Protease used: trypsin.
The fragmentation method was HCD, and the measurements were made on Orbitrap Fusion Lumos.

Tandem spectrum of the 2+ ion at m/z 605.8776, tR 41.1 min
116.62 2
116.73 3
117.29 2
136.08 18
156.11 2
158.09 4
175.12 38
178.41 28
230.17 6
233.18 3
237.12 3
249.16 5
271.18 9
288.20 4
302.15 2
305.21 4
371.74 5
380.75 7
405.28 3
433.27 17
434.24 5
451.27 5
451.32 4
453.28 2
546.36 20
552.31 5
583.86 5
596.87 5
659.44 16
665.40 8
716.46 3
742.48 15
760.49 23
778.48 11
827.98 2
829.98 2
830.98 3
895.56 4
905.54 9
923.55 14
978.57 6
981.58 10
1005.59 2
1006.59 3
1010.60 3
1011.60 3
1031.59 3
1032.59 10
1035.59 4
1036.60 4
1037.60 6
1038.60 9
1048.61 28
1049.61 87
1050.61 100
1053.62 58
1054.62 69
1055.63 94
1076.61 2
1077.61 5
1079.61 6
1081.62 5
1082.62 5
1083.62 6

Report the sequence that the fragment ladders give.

Converting the precursor at m/z 605.8776 (2+) to neutral mass gives 1209.741 Da.

y ladder, starting at 19.018 for water plus a proton, read from the C-terminus:
y1 175.12: +156.10 = R
y2 288.20: +113.08 = L/I
y3 451.27: +163.07 = Y
y4 552.31: +101.04 = T
y5 665.40: +113.09 = L/I
y6 778.48: +113.08 = L/I
The whole peptide (MH+) lies 432.27 above the last y ion, matching Q with the terminal +304.21

Stepping through the b ions from the N-terminus, beginning from a proton (1.007):
b1 433.27: +432.26 = Q with the terminal +304.21
b2 546.36: +113.09 = L/I
b3 659.44: +113.08 = L/I
b4 760.49: +101.05 = T
b5 923.55: +163.06 = Y
MH+ less water exceeds the last b ion by 269.19, corresponding to a gap that may be L/I + R (this step gives no order)

[TMTpro]-QLLTYIR is the matched peptide, and its calculated mass is 1209.741 Da. These steps cannot tell L from I.

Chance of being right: 0.99
Fragment matches: y1 +R = 175.12 | y2 +I = 288.20 | y3 +Y = 451.27 | y4 +T = 552.31 | y5 +L = 665.40 | y6 +L = 778.48 | b1 +[TMTpro]-Q = 433.27 | b2 +L = 546.36 | b3 +L = 659.44 | b4 +T = 760.49 | b5 +Y = 923.55 | y1-NH3 = 158.09 | y2-NH3 = 271.18 | y3-NH3 = 434.24 | b4-H2O = 742.48 | b5-H2O = 905.54 | a1 = 405.28 | a5 = 895.56 | precursor-H2O++ = 596.87 | Imm-Y = 136.08 | whole tag = 305.21